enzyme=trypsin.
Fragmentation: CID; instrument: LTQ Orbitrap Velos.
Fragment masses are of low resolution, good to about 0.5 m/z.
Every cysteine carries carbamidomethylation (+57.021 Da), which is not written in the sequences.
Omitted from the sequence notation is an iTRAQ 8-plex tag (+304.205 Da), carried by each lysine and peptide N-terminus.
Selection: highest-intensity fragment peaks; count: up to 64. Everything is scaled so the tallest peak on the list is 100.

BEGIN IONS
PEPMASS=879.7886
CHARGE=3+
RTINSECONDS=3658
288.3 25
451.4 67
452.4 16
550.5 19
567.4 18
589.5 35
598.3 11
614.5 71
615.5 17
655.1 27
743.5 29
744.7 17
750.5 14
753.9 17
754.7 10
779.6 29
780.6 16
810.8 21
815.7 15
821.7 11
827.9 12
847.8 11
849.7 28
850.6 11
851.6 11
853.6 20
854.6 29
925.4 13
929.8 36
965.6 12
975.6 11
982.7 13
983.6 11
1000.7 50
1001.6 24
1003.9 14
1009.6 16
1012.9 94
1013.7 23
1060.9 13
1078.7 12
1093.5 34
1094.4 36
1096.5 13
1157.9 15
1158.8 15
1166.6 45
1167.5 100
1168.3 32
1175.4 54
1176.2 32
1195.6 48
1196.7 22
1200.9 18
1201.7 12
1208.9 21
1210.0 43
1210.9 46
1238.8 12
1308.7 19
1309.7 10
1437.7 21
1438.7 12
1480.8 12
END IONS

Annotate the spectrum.
ion	m/z
b15 2+	1012.9
y2	614.5
y1	451.4
y5	1000.7
b8	1195.6
b16 2+	1094.4
b8-H2O 2+	589.5
y3	743.5
y4-NH3	854.6
b5	849.7
b9 2+	655.1
y5 iso1	1001.6
b8 iso1	1196.7
b10	1437.7
y4-H2O	853.6
b9	1308.7
y3 iso1	744.7
y2 iso1	615.5
y1 iso1	452.4
b6	1009.6
b4	750.5
b7	1096.5
b10 iso1	1438.7
b7-H2O	1078.7
b5 iso1	850.6
b8 2+	598.3
b9 iso1	1309.7

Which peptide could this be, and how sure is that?
TSEQVCSVLESLEQEYK
Estimated probability: 99%

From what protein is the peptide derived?
Triple functional domain protein (Trio, F1M0Z1, Rattus norvegicus), residues 1019 to 1035.

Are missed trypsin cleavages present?
The peptide contains none.

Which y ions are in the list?
y1, y2, y3 and y5.